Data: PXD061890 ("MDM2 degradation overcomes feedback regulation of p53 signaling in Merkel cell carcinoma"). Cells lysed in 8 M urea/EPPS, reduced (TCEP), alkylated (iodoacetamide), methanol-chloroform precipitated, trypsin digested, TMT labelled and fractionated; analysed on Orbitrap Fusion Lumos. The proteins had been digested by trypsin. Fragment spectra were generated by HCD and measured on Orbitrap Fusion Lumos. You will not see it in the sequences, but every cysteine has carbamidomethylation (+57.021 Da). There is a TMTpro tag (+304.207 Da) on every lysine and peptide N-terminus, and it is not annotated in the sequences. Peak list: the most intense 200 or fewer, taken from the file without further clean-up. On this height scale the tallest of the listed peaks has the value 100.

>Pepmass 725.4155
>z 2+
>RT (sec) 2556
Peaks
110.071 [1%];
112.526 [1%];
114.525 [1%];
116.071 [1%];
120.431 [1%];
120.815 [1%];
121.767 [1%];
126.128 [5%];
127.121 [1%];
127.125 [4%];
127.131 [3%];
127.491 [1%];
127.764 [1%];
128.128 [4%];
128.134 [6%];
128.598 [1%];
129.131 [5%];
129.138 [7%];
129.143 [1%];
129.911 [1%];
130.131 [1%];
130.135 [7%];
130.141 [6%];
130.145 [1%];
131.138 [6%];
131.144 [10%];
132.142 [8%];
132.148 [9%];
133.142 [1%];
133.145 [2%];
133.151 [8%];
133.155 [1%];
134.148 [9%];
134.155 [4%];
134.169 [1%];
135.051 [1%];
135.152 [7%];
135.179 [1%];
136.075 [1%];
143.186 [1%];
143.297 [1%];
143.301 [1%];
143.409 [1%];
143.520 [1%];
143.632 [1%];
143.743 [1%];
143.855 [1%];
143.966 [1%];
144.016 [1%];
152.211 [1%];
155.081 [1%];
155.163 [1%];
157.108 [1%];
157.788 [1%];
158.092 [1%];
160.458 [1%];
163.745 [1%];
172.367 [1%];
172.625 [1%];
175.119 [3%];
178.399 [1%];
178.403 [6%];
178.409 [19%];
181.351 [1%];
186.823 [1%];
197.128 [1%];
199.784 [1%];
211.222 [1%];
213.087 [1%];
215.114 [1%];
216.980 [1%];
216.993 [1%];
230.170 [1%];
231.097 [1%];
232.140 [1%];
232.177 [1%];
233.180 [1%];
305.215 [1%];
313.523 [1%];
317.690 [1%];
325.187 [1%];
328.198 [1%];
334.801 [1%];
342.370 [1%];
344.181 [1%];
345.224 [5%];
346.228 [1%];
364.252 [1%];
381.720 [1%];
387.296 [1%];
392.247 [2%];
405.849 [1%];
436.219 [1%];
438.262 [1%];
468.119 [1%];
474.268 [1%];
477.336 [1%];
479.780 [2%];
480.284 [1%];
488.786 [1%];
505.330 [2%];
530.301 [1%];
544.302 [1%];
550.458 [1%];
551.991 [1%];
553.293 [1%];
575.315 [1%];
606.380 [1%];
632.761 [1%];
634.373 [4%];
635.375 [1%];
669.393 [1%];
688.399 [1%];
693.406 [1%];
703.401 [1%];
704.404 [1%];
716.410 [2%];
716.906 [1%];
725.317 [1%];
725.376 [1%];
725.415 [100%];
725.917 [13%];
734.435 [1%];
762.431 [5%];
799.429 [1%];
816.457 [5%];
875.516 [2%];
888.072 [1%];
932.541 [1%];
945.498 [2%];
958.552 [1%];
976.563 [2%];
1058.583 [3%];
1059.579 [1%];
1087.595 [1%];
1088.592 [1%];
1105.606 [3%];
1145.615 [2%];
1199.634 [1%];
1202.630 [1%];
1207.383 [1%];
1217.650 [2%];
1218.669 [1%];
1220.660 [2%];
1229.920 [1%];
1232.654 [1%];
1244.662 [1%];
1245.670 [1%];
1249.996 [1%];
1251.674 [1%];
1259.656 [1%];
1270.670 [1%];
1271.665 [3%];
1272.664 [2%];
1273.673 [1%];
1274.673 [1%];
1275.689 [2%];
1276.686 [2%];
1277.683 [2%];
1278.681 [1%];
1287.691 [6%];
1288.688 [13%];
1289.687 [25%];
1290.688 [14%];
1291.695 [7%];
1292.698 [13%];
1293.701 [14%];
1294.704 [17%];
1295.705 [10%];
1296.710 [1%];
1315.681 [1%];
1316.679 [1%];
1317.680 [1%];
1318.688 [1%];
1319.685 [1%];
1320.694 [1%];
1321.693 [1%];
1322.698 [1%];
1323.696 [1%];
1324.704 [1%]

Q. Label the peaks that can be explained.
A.
| m/z | ion |
|---|---|
| 126.128 | reporter |
| 127.121 | reporter |
| 127.125 | reporter |
| 127.131 | reporter |
| 128.128 | reporter |
| 128.134 | reporter |
| 129.131 | reporter |
| 129.138 | reporter |
| 129.143 | reporter |
| 130.131 | reporter |
| 130.135 | reporter |
| 130.141 | reporter |
| 130.145 | reporter |
| 131.138 | reporter |
| 131.144 | reporter |
| 132.142 | reporter |
| 132.148 | reporter |
| 133.142 | reporter |
| 133.145 | reporter |
| 133.151 | reporter |
| 133.155 | reporter |
| 134.148 | reporter |
| 134.155 | reporter |
| 135.152 | reporter |
| 157.108 | y1-H2O |
| 158.092 | y1-NH3 |
| 175.119 | y1 |
| 215.114 | y2-NH3 |
| 232.140 | y2 |
| 305.215 | whole tag |
| 328.198 | y3-NH3 |
| 344.181 | LTE internal |
| 345.224 | y3 |
| 346.228 | y3 M+1 |
| 364.252 | a1 |
| 392.247 | b1 |
| 474.268 | y4 |
| 477.336 | a2 |
| 505.330 | b2 |
| 575.315 | y5 |
| 606.380 | a3 |
| 634.373 | b3 |
| 635.375 | b3 M+1 |
| 688.399 | y6 |
| 716.410 | p-H2O++ |
| 716.906 | p-H2O++ M+1 |
| 725.415 | p++ |
| 725.917 | p++ M+1 |
| 734.435 | a4 |
| 762.431 | b4 |
| 799.429 | y7-NH3 |
| 816.457 | y7 |
| 875.516 | b5 |
| 945.498 | y8 |
| 958.552 | b6-H2O |
| 976.563 | b6 |
| 1058.583 | y9 |
| 1059.579 | y9 M+1 |
| 1087.595 | b7-H2O |
| 1088.592 | b7-H2O M+1 |
| 1105.606 | b7 |

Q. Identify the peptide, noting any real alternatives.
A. SLEQLTELGR, near certain, 99%

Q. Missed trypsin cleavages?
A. The peptide contains none.